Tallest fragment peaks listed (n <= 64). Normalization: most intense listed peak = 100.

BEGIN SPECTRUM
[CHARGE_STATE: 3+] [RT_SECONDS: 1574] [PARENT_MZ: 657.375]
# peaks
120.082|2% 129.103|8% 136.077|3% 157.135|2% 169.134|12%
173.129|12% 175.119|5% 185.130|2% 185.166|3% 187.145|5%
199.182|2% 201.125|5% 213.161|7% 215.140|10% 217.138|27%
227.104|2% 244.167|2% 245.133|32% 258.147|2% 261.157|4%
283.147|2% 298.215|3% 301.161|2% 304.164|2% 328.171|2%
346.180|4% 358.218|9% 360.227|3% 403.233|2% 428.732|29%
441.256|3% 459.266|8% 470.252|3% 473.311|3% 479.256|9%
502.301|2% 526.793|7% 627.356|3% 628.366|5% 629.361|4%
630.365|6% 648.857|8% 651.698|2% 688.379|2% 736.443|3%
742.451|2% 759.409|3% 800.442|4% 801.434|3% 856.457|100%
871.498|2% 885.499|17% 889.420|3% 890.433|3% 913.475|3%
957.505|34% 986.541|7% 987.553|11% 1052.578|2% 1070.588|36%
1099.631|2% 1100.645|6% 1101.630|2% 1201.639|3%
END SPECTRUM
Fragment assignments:
- y11++, 629.361
- y14++ +ADR, 800.442
- y16++ +GL, 885.499
- y17+++ +L, 628.366
- b2 +SL, 201.125
- b3 +G, 258.147
- y1-H2O, 129.103
- a2, 173.129
- prec-NH3+++, 651.698
Call: SLGLADRDQVDILIKGEK
Match confidence: 60%
Probable co-eluting peptide: LMLTPEQVVER (2+, m/z 657.86): y1 175.119, b2 245.133, y2 304.164, b3 358.218, y3 403.233, b4 459.266, y4 502.301, y5 630.365, y6 759.409, y7 856.457, y8 957.505, y9 1070.588, y10 1201.639

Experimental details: Sample from Acididesulfobacillus acetoxydans. Sample conditions: strain: DSM 29876; material: cells; medium: anoxic basal medium with glycerol and yeast extract; time: mid-exponential phase; treatment: nitrate as electron acceptor (20 mM nitrate). The protease here was trypsin. Instrument: Orbitrap Exploris 480; fragmentation: HCD.